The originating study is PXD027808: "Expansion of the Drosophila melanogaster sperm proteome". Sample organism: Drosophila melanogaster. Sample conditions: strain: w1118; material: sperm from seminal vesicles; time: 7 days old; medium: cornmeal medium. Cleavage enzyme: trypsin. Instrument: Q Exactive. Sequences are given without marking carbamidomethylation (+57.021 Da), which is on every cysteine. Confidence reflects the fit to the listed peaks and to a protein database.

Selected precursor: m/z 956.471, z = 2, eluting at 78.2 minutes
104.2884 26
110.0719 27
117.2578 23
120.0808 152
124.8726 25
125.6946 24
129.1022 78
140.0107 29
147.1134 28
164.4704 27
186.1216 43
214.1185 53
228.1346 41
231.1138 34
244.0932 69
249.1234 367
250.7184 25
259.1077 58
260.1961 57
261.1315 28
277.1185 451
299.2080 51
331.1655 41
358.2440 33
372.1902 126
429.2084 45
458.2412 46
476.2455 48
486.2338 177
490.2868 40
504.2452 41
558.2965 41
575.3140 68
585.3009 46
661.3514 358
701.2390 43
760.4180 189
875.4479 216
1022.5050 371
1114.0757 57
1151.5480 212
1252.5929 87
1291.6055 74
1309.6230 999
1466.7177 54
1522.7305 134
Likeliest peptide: EFLGGVGTEFDVGNTELK
Certainty: 99%
Molecular formula: C85H130N20O30
Calculated mass: 1910.9262 Da
Share of listed intensity explained: 85%
Bond coverage: 13 of 17
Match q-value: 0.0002
Observed mass: 1910.927 Da
Order taken from the database: E1-F2, G13-N14, T15-E16
Labelled peaks:
1309.62	y12
277.12	b2
1022.51	y9
249.12	a2
661.35	y6
875.45	y8
1151.55	y10
760.42	y7
486.23	b5-H2O
120.08	Imm-F
1522.73	y15
372.19	b3-H2O
1252.59	y11
129.10	y1-H2O
1291.61	y12-H2O
259.11	b2-H2O
260.20	y2
214.12	internal-GGV
476.25	a5
585.30	b6-H2O
429.21	b4-H2O
228.13	internal-LGG
504.25	b5
490.29	y4
147.11	y1